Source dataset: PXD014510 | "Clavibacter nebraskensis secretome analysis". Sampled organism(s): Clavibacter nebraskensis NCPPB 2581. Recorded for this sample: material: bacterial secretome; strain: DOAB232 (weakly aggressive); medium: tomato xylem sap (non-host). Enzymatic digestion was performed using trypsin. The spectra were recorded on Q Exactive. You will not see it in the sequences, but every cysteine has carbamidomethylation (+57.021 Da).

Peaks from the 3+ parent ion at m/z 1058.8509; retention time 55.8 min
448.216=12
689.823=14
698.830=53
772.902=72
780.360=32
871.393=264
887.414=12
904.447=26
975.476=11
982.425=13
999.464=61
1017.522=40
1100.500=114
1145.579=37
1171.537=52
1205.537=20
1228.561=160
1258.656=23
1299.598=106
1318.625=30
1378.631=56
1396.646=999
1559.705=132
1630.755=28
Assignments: 448.216 (y4+) | 871.393 (y7+ +PYY) | 999.464 (y8+ +Q) | 1100.500 (y9+ +T) | 1171.537 (y10+ +A) | 1228.561 (y11+ +G) | 1299.598 (y12+ +A) | 1396.646 (y13+ +P) | 698.830 (y13++) | 1559.705 (y14+ +Y) | 780.360 (y14++) | 1630.755 (y15+ +A) | 904.447 (b8+) | 1017.522 (b9+ +I) | 1145.579 (b10+ +Q) | 1258.656 (b11+ +L) | 982.425 (y8-NH3+) | 1378.631 (y13-H2O+) | 689.823 (y13-H2O++) | 887.414 (b8-NH3+)
Assignment: LLLDDGYNIQLTNAAYPAGATQPYYSADR, confident, 99%
Mods: none
Precursor error: +0.1 ppm
Explained intensity: 94%
Protein: Extracellular nuclease (CMN_00751, A0AAI9EJP9)
Neutral mass: 3173.531 Da
Order taken from the database: L1-N8, T12-A14, P23-Y25, S26-R29